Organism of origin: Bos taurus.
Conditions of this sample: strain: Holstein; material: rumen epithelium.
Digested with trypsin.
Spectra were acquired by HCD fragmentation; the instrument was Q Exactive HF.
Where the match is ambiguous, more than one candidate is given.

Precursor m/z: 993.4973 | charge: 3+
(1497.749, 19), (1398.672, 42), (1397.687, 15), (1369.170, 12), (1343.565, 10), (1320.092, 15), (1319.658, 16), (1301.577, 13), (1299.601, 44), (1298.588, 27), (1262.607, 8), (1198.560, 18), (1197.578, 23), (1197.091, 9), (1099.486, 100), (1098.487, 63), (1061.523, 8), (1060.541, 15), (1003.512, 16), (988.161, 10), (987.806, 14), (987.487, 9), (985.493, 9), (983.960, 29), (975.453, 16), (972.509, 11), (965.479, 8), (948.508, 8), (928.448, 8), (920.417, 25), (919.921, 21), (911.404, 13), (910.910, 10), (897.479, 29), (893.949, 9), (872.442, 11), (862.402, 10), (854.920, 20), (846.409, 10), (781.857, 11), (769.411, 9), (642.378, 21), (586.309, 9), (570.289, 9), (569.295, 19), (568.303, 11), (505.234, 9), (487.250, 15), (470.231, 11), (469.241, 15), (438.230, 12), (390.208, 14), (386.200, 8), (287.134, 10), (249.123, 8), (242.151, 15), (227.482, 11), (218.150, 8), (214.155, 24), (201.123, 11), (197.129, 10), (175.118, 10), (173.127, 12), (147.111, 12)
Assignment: QLVNMC[+57.0215]INPDPEKRPDITYVYDVAK (90%)
Theoretical neutral mass: 2977.4678 Da; Precursor error: +0.8 ppm; Explained intensity: 21%; Backbone bonds with an ion: 10 of 24; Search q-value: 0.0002; Protein: NEK6-subfamily protein kinase (NEK7, A0AAA9TMM9); Organism: Bos taurus; Order not fixed by the main ion series: Q1-L2, C6-I7, P9-D10, P11-T18, Y19-V23
Peak labels:
(1497.749, 19) "none", (1398.672, 42) "none", (1397.687, 15) "none", (1369.170, 12) "y23^2", (1343.565, 10) "none", (1320.092, 15) "none", (1319.658, 16) "y22^2", (1301.577, 13) "none", (1299.601, 44) "none", (1298.588, 27) "none", (1262.607, 8) "y21^2", (1198.560, 18) "none", (1197.578, 23) "none", (1197.091, 9) "y20^2", (1099.486, 100) "none", (1098.487, 63) "none", (1061.523, 8) "b18^2", (1060.541, 15) "y18^2", (1003.512, 16) "y17^2", (988.161, 10) "none", (987.806, 14) "prec-17^3", (987.487, 9) "prec-18^3", (985.493, 9) "none", (983.960, 29) "none", (975.453, 16) "none", (972.509, 11) "none", (965.479, 8) "none", (948.508, 8) "none", (928.448, 8) "none", (920.417, 25) "none", (919.921, 21) "none", (911.404, 13) "none", (910.910, 10) "none", (897.479, 29) "y15^2", (893.949, 9) "none", (872.442, 11) "none", (862.402, 10) "none", (854.920, 20) "none", (846.409, 10) "none", (781.857, 11) "none", (769.411, 9) "none", (642.378, 21) "none", (586.309, 9) "b5", (570.289, 9) "none", (569.295, 19) "none", (568.303, 11) "none", (505.234, 9) "none", (487.250, 15) "none", (470.231, 11) "none", (469.241, 15) "none", (438.230, 12) "b4-17", (390.208, 14) "none", (386.200, 8) "none", (287.134, 10) "none", (249.123, 8) "none", (242.151, 15) "b2", (227.482, 11) "none", (218.150, 8) "y2", (214.155, 24) "a2", (201.123, 11) "y2-17", (197.129, 10) "none", (175.118, 10) "none", (173.127, 12) "none", (147.111, 12) "y1"